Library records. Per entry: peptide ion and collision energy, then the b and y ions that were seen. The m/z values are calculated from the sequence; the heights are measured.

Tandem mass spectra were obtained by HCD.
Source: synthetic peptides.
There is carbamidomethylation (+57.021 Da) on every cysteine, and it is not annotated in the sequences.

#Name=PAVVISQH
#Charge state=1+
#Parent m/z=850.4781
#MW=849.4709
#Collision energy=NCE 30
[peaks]
156.077 -> 330 y1+
169.097 -> 200 b2+
268.166 -> 839 b3+
367.234 -> 999 b4+
371.167 -> 829 y3+
480.318 -> 420 b5+
484.251 -> 430 y4+
567.350 -> 140 b6+
583.320 -> 220 y5+
682.388 -> 100 y6+
695.409 -> 120 b7+

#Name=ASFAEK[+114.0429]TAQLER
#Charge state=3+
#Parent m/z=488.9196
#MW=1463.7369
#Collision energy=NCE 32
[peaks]
159.076 -> 230 b2+
175.119 -> 410 y1+
273.156 -> 20 y4++
304.162 -> 250 y2+
306.145 -> 100 b3+
377.182 -> 20 b4+
417.246 -> 549 y3+
425.209 -> 50 b7++
480.267 -> 240 y7++
544.788 -> 70 y8++
545.304 -> 699 y4+
580.307 -> 210 y9++
581.299 -> 80 b10++
616.341 -> 729 y5+
653.841 -> 60 y10++
717.389 -> 999 y6+
849.410 -> 30 b7+
959.527 -> 220 y7+
1088.569 -> 120 y8+
1159.607 -> 70 y9+

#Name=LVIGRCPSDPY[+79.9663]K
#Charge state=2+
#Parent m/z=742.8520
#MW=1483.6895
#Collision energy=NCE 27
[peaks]
147.113 -> 40 y1+
213.160 -> 80 b2+
390.142 -> 60 y2+
487.195 -> 999 y3+
539.366 -> 50 b5+
580.234 -> 50 y9++
602.222 -> 40 y4+
636.776 -> 230 y10++
669.799 -> 20 b11++
686.310 -> 50 y11++
699.397 -> 80 b6+
786.307 -> 90 y6+
883.482 -> 40 b8+
946.338 -> 30 y7+
998.509 -> 909 b9+
1095.562 -> 20 b10+
1159.460 -> 50 y9+
1272.544 -> 60 y10+
1338.591 -> 40 b11+